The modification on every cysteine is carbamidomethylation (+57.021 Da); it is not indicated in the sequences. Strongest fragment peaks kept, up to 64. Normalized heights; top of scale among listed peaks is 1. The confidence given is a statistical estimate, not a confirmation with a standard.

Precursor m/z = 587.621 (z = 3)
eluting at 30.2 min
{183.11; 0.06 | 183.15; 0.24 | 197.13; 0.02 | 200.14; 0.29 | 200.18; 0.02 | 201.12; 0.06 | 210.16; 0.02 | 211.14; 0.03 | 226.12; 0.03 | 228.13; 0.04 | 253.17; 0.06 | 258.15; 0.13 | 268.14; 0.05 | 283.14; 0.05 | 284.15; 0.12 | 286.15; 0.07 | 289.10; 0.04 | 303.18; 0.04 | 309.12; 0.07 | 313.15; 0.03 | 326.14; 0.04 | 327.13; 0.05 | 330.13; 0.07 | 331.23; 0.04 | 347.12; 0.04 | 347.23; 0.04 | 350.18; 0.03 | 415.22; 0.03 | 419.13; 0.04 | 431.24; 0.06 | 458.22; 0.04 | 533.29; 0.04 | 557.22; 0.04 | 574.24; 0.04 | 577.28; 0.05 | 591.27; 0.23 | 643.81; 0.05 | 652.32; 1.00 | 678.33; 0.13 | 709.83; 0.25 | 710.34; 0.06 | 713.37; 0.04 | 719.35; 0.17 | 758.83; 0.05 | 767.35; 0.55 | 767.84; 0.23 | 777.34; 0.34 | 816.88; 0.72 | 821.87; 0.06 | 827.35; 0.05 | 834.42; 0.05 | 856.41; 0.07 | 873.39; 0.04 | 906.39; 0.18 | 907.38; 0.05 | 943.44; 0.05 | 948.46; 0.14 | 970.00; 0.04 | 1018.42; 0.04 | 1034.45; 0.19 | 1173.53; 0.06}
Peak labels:
200.18,a2
210.16,b2-H2O
211.14,b2-NH3
286.15,y2-NH3
289.10,CQ internal
303.18,y2
330.13,VDD internal
347.12,WC internal
431.24,y3
458.22,b4
574.24,y4-NH3
577.28,b9-NH3++
591.27,y4
643.81,y9-NH3++
652.32,y9++
709.83,y10++
758.83,y11-NH3++
767.35,y11++
777.34,y5
816.88,y12++
906.39,y6
1034.45,y7
Potential peptides: {"KVDDLRQEWCQQR": "confident, 99%"}
Modified residues: only the fixed ones
Elemental formula: C73H117N25O24S
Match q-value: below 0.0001
Source protein: Uncharacterized protein (LMXM_08_0960, E9AMH0)
Residues: 56-68
Taxon: Leishmania mexicana
Residues whose order the peaks leave open: L5-R6, Q12-R13

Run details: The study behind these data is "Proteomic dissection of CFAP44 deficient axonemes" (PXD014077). The specimen is from Leishmania mexicana MHOM/GT/2001/U1103. Sample conditions: strain: MHOM/GT/2001/U1103 Cas9 T7; material: flagellar skeletons (axonemes) of promastigotes; genotype: parental (Cas9 T7); extract: detergent- and salt-insoluble flagellar skeleton fraction. The protein sample was treated with trypsin for digestion. Instrument and fragmentation method: Q Exactive, HCD.